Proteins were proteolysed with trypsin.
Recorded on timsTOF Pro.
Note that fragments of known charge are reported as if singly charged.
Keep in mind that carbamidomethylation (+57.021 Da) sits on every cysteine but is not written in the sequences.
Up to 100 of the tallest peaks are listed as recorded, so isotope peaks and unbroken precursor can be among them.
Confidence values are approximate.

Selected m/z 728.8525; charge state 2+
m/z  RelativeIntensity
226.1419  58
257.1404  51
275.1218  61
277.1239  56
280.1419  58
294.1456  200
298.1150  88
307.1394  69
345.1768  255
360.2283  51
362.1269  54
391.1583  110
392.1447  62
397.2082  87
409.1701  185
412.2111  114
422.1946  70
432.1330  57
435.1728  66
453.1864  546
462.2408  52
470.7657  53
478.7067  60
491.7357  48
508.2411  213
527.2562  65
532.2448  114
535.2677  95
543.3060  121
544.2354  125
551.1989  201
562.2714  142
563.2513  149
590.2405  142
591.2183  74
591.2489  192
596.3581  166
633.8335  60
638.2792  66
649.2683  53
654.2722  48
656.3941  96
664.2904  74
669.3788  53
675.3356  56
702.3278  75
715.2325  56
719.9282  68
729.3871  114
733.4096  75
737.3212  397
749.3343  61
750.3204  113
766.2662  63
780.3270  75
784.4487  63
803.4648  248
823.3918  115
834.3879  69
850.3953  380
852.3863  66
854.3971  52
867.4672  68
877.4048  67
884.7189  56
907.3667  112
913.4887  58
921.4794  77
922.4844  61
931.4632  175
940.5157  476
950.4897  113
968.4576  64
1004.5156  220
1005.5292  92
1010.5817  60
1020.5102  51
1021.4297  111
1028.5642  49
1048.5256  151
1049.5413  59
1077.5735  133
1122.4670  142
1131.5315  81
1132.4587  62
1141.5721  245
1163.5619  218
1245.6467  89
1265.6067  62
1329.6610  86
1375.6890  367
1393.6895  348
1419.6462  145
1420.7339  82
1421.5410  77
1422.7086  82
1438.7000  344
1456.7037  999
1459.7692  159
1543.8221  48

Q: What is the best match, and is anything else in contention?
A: EWHHFLVVN[Deamidated]M[Oxidation]K, probability 98%

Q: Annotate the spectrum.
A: 277.1239 (y2-NH3), 294.1456 (y2), 298.1150 (b2-H2O), 345.1768 (y3-CH4SO), 360.2283 (int. FLV), 392.1447 (y3-NH3), 409.1701 (y3), 435.1728 (b3-H2O), 453.1864 (b3), 508.2411 (y4), 590.2405 (b4), 656.3941 (y6-CH4SO), 737.3212 (b5), 803.4648 (y7-CH4SO), 850.3953 (b6), 867.4672 (y7), 931.4632 (b7-H2O), 940.5157 (y8-CH4SO), 1004.5156 (y8), 1048.5256 (b8), 1077.5735 (y9-CH4SO), 1141.5721 (y9), 1163.5619 (b9), 1456.7037 (precursor)

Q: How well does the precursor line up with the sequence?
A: Error -4.4 ppm vs. calculated m/z 728.8557.

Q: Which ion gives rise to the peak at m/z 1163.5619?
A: The identity of the m/z 1163.5619 peak is b9: the first 9 residues (EWHHFLVVN), charge 1+.

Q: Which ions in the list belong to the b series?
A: b3, b4, b5, b6, b8 and b9.